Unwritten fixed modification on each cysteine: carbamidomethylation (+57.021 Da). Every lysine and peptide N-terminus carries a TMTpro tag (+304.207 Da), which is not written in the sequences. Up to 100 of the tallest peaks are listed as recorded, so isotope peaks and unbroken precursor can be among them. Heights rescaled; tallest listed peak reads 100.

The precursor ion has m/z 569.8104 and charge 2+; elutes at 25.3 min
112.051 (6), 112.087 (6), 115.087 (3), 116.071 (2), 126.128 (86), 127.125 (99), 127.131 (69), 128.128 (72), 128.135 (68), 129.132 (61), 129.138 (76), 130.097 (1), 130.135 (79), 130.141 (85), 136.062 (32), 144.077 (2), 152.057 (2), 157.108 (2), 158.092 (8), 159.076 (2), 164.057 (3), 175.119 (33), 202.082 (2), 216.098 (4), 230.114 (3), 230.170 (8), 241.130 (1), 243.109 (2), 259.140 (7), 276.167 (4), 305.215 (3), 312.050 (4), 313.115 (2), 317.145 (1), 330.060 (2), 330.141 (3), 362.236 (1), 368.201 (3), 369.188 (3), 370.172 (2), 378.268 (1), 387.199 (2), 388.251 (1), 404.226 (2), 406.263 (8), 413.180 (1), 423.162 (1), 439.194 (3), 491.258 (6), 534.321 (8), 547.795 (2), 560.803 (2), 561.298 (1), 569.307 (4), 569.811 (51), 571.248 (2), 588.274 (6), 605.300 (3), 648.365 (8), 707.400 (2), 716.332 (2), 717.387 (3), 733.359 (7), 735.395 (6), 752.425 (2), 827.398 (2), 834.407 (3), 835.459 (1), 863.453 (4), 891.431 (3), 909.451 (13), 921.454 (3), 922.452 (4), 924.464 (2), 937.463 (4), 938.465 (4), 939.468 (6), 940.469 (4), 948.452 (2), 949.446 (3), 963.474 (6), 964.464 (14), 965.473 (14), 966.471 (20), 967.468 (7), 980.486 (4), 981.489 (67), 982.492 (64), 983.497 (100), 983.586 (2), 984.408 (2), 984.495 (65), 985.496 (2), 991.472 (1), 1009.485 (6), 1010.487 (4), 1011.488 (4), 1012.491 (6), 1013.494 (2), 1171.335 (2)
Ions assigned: Imm-R-17 (112.09), tag reporter (126.13), tag reporter (127.13), tag reporter (127.13), tag reporter (128.13), tag reporter (128.14), tag reporter (129.13), tag reporter (129.14), tag reporter (130.14), tag reporter (130.14), y(1)-18 (157.11), y(1)-17 (158.09), y(1) (175.12), y(2)-17 (259.14), y(2) (276.17), intact tag (305.22), internal-SQT (317.15), internal-QNS (330.14), a(1) (378.27), y(3)-17 (387.20), y(3) (404.23), b(1) (406.26), y(4) (491.26), b(2) (534.32), precursor-18^2 (560.80), precursor^2 (569.81), y(5)-17 (588.27), y(5) (605.30), b(3) (648.37), a(4) (707.40), y(6)-17 (716.33), b(4)-18 (717.39), y(6) (733.36), b(4) (735.40), a(5) (835.46), b(5) (863.45)
Proposed sequence: TQNSQTR
Certainty: confident, 99%
PTMs: only the fixed ones
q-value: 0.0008
Source protein: G protein-regulated inducer of neurite outgrowth 3 (GPRIN3, Q6ZVF9)
Measured neutral mass: 1137.606 Da
Residues whose order the peaks leave open: none

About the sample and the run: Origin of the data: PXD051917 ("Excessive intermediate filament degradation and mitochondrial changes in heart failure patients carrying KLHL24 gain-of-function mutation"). Taxon: Homo sapiens. The study asks how a gain-of-function mutation in the ubiquitin ligase adaptor KLHL24 causes heart failure. It compares patient-derived induced pluripotent stem cell cardiomyocytes carrying the mutation with gene-repaired isogenic controls by TMT proteomics, and patient left ventricle tissue with control tissue by label-free proteomics. Enzyme used for proteolysis: trypsin. Note that the data were acquired on Orbitrap Exploris 480 with HCD fragmentation.